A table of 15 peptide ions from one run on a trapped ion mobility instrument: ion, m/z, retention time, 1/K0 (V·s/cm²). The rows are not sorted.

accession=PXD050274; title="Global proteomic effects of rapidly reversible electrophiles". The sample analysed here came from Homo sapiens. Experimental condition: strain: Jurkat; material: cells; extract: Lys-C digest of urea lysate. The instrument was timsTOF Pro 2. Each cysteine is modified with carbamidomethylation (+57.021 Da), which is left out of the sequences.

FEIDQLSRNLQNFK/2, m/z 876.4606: 38.2 min, 1/K0 1.097
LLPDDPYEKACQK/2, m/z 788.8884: 24.6 min, 1/K0 1.046
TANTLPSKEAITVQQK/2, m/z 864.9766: 22.5 min, 1/K0 1.122
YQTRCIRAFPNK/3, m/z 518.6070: 20.0 min, 1/K0 0.830
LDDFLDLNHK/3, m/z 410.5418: 32.7 min, 1/K0 0.714
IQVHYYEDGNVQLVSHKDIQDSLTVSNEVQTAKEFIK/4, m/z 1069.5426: 37.4 min, 1/K0 1.209
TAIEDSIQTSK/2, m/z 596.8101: 22.4 min, 1/K0 0.879
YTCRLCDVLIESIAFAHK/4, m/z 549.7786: 42.2 min, 1/K0 0.823
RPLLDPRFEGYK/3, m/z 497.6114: 27.7 min, 1/K0 0.809
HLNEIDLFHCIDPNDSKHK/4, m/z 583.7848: 30.4 min, 1/K0 0.820
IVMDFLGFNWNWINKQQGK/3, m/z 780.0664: 49.3 min, 1/K0 0.954
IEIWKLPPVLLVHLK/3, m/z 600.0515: 45.2 min, 1/K0 0.888
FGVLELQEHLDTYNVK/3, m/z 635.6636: 38.0 min, 1/K0 0.893
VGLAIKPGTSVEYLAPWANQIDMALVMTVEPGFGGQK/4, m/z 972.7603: 55.4 min, 1/K0 1.142
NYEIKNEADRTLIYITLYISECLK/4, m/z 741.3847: 53.8 min, 1/K0 0.909